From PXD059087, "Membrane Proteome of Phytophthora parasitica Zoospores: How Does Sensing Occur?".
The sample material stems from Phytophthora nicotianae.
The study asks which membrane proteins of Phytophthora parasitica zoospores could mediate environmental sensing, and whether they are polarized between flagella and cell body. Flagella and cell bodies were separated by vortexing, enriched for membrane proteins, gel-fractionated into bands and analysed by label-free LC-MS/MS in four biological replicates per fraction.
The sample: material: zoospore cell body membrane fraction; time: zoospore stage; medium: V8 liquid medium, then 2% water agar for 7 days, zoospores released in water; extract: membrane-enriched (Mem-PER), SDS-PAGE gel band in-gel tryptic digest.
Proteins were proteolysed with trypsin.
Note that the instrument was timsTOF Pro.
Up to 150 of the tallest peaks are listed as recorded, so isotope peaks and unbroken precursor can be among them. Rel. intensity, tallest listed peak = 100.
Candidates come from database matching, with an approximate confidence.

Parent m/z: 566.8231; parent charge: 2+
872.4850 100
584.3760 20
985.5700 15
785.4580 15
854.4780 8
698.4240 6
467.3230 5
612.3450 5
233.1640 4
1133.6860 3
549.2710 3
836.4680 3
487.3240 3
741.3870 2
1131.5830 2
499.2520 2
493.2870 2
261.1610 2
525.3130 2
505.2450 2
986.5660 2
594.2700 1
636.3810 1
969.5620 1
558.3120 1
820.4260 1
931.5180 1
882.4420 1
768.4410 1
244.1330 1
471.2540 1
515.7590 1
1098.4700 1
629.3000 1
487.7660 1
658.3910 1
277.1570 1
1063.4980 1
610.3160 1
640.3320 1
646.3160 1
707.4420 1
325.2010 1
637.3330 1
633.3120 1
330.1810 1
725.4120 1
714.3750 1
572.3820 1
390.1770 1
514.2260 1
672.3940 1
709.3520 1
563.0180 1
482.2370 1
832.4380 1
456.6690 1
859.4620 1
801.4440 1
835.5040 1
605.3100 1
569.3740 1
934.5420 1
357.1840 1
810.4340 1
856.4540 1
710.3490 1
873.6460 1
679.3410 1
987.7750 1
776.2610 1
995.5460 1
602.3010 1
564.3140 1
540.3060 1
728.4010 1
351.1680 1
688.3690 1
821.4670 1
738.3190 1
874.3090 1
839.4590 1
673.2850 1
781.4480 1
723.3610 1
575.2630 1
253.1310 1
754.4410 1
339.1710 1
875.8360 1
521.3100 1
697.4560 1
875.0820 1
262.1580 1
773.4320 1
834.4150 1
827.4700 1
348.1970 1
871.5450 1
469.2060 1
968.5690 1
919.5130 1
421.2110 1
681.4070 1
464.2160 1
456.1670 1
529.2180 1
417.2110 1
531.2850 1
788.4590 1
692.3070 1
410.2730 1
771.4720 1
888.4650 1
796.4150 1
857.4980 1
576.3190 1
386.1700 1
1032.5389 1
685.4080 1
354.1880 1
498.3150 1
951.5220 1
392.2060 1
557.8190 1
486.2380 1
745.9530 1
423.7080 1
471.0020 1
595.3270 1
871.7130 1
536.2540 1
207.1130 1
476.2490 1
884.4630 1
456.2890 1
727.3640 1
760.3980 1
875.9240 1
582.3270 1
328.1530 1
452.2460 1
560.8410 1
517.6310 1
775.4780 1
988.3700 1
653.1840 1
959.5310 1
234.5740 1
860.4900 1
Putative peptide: FLSSNPLLNK [0.99]
Calculated monoisotopic mass: 1131.6288 Da
Precursor error: +2.5 ppm
Cleavages seen: 7 of 9
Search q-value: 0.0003
Measured neutral mass: 1131.632 Da
Assigned peaks:
  233.1640 a2
  244.1330 y2-NH3
  261.1610 b2
  330.1810 b3-H2O
  348.1970 b3
  386.1700 internal SSNP
  417.2110 b4-H2O
  487.3240 y4
  493.2870 y9²⁺
  549.2710 b5
  557.8190 precursor-H2O²⁺
  558.3120 precursor-NH3²⁺
  584.3760 y5
  629.3000 b6-NH3
  646.3160 b6
  681.4070 y6-NH3
  698.4240 y6
  741.3870 b7-H2O
  768.4410 y7-NH3
  785.4580 y7
  854.4780 b8-H2O
  872.4850 b8
  985.5700 y9
  986.5660 y9 isotope